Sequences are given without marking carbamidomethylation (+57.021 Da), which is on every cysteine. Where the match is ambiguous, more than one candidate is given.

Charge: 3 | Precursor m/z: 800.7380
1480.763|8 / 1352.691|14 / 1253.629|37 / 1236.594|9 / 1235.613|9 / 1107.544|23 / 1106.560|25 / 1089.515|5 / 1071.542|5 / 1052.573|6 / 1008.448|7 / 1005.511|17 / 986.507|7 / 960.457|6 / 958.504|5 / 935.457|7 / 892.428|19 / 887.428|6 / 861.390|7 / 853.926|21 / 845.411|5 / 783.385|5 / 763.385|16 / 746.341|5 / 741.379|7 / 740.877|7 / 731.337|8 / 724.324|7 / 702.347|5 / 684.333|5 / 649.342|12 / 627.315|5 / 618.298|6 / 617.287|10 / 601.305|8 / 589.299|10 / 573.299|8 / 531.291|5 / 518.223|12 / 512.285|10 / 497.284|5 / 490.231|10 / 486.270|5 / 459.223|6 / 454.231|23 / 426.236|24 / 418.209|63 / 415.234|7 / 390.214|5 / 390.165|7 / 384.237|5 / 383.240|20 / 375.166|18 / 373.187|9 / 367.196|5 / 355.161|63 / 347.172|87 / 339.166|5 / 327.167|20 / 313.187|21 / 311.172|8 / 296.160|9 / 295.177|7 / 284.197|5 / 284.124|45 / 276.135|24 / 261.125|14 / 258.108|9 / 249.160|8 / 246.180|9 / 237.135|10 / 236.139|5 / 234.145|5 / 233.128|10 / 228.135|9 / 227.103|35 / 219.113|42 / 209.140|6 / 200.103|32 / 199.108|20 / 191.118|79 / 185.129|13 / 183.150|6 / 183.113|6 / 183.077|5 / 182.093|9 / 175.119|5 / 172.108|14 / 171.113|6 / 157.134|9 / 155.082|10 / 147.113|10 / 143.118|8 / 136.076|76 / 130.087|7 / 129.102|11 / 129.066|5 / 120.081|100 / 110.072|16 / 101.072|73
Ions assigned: {"y1 +K": 147.113, "y2 +V": 246.180, "y3 +H": 383.240, "y4 +E": 512.285, "y5 +H": 649.342, "y6 +N": 763.385, "y7 +E": 892.428, "y8 +L": 1005.511, "y9 +T": 1106.560, "y10 +F": 1253.629, "y10^2+": 627.315, "y11 +V": 1352.691, "y13 +GA": 1480.763, "y13^2+": 740.877, "y15^2+ +PE": 853.926, "y16^2+ +Y": 935.457, "b2 +AF": 219.113, "b3 +Q": 347.172, "b4 +A": 418.209, "b5 +I": 531.291, "y1-18": 129.102, "y1-17": 130.087, "y6-18^2+": 373.187, "y10-18": 1235.613, "y10-17": 1236.594, "y15-17^2+": 845.411, "a2": 191.118, "a4": 390.214, "int(GA)": 129.066, "int(AV-28)": 143.118, "int(AI-28)": 157.134, "int(AV)": 171.113, "int(QA-28)": 172.108, "int(AI)": 185.129, "int(PE-28)": 199.108, "int(QA)": 200.103, "int(HV-28)": 209.140, "int(PE)": 227.103, "int(GAV)": 228.135, "int(YP-28)": 233.128, "int(HV)": 237.135, "int(EGA)": 258.108, "int(YP)": 261.125, "int(FQ)": 276.135, "int(PEG)": 284.124, "int(QAI)": 313.187, "int(PEGA)": 355.161, "int(YPE)": 390.165, "int(PEGAV)": 454.231, "Q immonium": 101.072, "H immonium": 110.072, "F immonium": 120.081, "Y immonium": 136.076, "y13^2+ isotope": 741.379}
Top candidate: AFQAIYPEGAVFTLENHEHVK, firm, 99%
PTMs: none; Calculated monoisotopic mass: 2399.1910 Da; Matched intensity: 77%; Backbone bonds with an ion: 17 of 20; From protein: Inhibitor I9 domain-containing protein (NCU16822, V5INN0); Position in protein: 84-104; Organism: Neurospora crassa; Order not fixed by the main ion series: A1-F2, P7-E8, G9-A10

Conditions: The sample was prepared from Neurospora crassa. Conditions of this sample: strain: FGSC 2489; genotype: wild type; medium: Vogel's salts, pre-grown on 2% sucrose; treatment: D-galacturonic acid + L-rhamnose; dose: 1 mM each; time: 2 minute. Enzyme used for proteolysis: trypsin. MS instrument: Q Exactive.